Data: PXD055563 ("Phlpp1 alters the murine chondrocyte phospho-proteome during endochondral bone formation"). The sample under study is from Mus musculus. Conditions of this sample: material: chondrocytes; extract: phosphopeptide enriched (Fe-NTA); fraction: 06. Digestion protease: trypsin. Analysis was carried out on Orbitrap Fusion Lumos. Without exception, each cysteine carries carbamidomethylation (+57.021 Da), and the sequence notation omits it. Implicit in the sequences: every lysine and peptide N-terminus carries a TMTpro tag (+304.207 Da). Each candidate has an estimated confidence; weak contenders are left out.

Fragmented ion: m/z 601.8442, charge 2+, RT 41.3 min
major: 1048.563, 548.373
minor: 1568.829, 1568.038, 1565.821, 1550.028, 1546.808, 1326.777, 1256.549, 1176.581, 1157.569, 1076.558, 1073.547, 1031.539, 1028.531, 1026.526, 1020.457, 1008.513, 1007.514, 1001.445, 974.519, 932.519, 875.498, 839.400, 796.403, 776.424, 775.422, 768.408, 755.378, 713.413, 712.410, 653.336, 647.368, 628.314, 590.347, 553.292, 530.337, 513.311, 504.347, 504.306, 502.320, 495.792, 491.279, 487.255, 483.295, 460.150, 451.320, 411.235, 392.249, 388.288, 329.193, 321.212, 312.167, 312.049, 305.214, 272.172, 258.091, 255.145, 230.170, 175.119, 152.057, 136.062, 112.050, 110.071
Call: GEVGQVGPR (good, 90%)
Modifications: only the fixed ones | Elemental formula: C45[13C]7H88N14[15N]2O16 | Calculated mass: 1201.6740 Da | Precursor mass error: -0.1 ppm | Bonds covered: 7 of 8 | Taxon: Mus musculus | Precursor neutral mass: 1201.674 Da | Order not fixed by the main ion series: G1-E2
Marked peaks:
| m/z | ion |
|---|---|
| 175.119 | y1+ |
| 255.145 | y2-NH3+ |
| 272.172 | y2+ |
| 305.214 | cleaved tag |
| 312.167 | y3-NH3+ |
| 329.193 | y3+ |
| 411.235 | y4-NH3+ |
| 491.279 | b2+ |
| 590.347 | b3+ |
| 647.368 | b4+ |
| 712.410 | y7+ |
| 775.422 | b5+ |